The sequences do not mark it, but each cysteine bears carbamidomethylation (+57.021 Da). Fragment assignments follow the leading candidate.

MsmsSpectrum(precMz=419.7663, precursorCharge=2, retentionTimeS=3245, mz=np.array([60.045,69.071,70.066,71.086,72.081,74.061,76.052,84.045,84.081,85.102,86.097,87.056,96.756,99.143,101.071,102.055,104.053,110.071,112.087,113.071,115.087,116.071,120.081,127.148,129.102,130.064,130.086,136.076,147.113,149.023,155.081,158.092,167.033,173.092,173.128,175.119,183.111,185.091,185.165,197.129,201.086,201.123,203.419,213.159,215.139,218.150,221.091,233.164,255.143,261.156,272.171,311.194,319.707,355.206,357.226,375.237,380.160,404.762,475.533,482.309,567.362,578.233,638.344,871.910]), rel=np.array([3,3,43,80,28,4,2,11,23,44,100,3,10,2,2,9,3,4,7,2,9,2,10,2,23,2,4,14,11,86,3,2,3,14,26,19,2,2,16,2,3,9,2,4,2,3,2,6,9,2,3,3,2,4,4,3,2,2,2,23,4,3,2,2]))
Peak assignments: 175.12 is y1 +R, 272.17 is y2 +P, 482.31 is y4 +PL, 319.71 is y5++ +R, 201.12 is b2 +SL, 357.23 is b3 +R, 567.36 is b5 +PL, 158.09 is y1-NH3, 255.14 is y2-NH3, 311.19 is y5-NH3++, 183.11 is b2-H2O, 60.05 is a1, 173.13 is a2, 70.07 is imm(P), 86.10 is imm(L/I), 112.09 is imm(R-NH3)
Assignment: SLRPLPR, more likely than not

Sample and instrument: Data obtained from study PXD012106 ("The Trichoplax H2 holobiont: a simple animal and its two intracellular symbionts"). Sampled organism(s): Trichoplax sp. H2. Experimental condition: material: whole animals. Cleaved with trypsin. Spectra from Q Exactive, fragmentation method HCD.